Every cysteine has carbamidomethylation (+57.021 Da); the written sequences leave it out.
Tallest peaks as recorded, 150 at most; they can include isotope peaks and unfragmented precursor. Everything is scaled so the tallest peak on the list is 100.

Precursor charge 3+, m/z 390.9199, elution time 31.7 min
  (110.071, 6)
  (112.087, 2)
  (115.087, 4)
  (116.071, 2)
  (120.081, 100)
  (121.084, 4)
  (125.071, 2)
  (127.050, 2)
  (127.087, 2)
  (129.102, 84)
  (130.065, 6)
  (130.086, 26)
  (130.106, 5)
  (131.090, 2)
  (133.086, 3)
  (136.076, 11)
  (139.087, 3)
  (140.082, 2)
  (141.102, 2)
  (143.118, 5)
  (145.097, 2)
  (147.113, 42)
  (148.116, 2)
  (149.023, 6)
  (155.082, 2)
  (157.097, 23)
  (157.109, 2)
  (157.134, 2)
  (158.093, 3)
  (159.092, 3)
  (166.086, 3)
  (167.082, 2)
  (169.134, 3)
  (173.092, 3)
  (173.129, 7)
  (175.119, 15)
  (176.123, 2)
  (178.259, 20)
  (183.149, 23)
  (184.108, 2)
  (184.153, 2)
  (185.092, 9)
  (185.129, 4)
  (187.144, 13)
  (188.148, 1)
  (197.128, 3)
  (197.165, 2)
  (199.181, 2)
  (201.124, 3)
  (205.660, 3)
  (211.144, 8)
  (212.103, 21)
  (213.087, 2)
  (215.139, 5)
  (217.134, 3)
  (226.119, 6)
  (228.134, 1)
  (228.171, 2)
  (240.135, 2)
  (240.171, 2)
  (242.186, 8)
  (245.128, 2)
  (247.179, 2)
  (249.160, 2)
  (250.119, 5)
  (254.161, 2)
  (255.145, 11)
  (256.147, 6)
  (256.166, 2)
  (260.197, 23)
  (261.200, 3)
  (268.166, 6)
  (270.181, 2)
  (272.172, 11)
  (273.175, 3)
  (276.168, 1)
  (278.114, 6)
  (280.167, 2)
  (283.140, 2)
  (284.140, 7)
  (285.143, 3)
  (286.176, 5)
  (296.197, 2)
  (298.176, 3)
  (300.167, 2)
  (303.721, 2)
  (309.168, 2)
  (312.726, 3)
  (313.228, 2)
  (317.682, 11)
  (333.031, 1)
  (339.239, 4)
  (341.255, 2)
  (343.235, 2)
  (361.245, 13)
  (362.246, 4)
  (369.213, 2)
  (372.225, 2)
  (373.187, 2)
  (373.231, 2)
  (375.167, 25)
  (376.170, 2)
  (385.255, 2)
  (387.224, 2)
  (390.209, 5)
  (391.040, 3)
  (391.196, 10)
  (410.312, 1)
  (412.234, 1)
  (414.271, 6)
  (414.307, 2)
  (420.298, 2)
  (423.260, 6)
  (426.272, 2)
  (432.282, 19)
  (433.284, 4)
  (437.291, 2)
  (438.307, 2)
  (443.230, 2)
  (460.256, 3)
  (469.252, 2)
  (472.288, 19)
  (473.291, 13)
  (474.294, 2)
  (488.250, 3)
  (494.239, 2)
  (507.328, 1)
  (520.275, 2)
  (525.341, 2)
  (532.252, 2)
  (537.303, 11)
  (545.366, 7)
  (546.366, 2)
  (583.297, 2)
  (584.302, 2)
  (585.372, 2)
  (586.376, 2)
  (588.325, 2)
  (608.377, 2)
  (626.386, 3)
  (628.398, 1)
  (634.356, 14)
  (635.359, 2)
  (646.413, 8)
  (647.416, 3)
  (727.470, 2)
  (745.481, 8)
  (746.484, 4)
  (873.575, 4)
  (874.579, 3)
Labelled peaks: y1 = 147.113 | y2 = 260.197 | y3 = 361.245 | y4 = 432.282 | y5 = 545.366 | y6 = 646.413 | y7 = 745.481 | y8 = 873.575 | y8++ = 437.291 | b2 = 185.092 | b3 = 298.176 | b4 = 426.272 | b5 = 525.341 | b6 = 626.386 | y1-H2O = 129.102 | y1-NH3 = 130.086 | y2-H2O = 242.186 | y3-H2O = 343.235 | y4-H2O = 414.271 | y6-H2O = 628.398 | y7-H2O = 727.470 | b2-H2O = 167.082 | b3-H2O = 280.167 | b5-H2O = 507.328 | b6-H2O = 608.377 | a2 = 157.097 | a3 = 270.181 | internal TLA-H2O = 268.166 | internal TLA = 286.176 | internal PIK = 339.239 | internal IKV = 341.255 | internal TLAT = 387.224 | internal PIKV = 438.307 | y1-H2O isotope = 130.106 | y1-NH3 isotope = 131.090 | y1 isotope = 148.116 | y2 isotope = 261.200 | y3 isotope = 362.246 | y4 isotope = 433.284 | y5 isotope = 546.366 | y6 isotope = 647.416 | y7 isotope = 746.484 | y8 isotope = 874.579
Interpretation: SPIKVTLATLK (confidence 0.99)
Modified residues: none | Chemical formula: C54H99N13O15 | Monoisotopic mass: 1169.7384 Da | Mass error: -0.4 ppm | Intensity explained: 38% | Protein: Nucleophosmin (NPM1, P06748) | Location: 70-80 | Specificity: one end was not made by the enzyme

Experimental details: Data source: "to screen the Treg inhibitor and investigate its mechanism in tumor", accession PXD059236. This sample is of Homo sapiens origin. The sample: strain: HEK293T expressing RUNX1-Clu-Myc; genotype: overexpression of RUNX1-Clu-Myc; treatment: MG132 then Lanatoside C; dose: MG132 5 µM; time: MG132 1 h, then Lanatoside C 6 h. Digestion: trypsin. The measurements used Orbitrap Fusion Lumos as the mass spectrometer and HCD for fragmentation.